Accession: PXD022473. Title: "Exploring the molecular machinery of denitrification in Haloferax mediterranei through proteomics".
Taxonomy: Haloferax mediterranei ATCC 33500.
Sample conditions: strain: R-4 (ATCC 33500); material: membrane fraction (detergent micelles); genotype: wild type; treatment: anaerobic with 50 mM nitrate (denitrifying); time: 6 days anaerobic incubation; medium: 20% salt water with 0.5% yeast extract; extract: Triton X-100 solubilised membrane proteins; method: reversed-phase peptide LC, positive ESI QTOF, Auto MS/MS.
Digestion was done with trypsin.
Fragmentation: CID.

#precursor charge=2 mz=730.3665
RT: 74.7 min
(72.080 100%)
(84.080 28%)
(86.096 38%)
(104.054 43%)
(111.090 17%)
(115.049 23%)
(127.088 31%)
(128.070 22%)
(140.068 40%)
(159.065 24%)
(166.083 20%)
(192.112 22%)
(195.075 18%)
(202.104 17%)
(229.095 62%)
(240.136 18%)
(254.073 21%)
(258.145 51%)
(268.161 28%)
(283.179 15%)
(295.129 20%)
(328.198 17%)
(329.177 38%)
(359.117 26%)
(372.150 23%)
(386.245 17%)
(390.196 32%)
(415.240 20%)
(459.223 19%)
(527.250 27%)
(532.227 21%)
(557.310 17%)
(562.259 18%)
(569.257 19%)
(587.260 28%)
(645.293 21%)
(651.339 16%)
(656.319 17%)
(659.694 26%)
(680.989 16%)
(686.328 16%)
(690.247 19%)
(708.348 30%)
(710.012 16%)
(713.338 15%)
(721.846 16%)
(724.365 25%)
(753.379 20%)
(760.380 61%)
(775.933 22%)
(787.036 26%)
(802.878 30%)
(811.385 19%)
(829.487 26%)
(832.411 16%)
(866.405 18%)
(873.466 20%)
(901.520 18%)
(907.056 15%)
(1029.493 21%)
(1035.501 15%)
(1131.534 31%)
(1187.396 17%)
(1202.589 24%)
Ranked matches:
#1 SAVAEEIADLAGDAK (probable)
Elemental formula: C61H102N16O25 | Calculated mass: 1458.7202 Da | Share of listed intensity explained: 34% | Bond coverage: 6 of 14 | Observed mass: 1458.718 Da
Fragment assignments:
72.080	Imm-V
84.080	Imm-K-NH3
86.096	Imm-L/I
240.136	b3-H2O
258.145	b3
329.177	b4
390.196	y4
569.257	b6-H2O
587.260	b6
651.339	y13^2+
721.846	precursor-NH3^2+
753.379	b8-H2O
760.380	y8
873.466	y9
1131.534	y11
1202.589	y12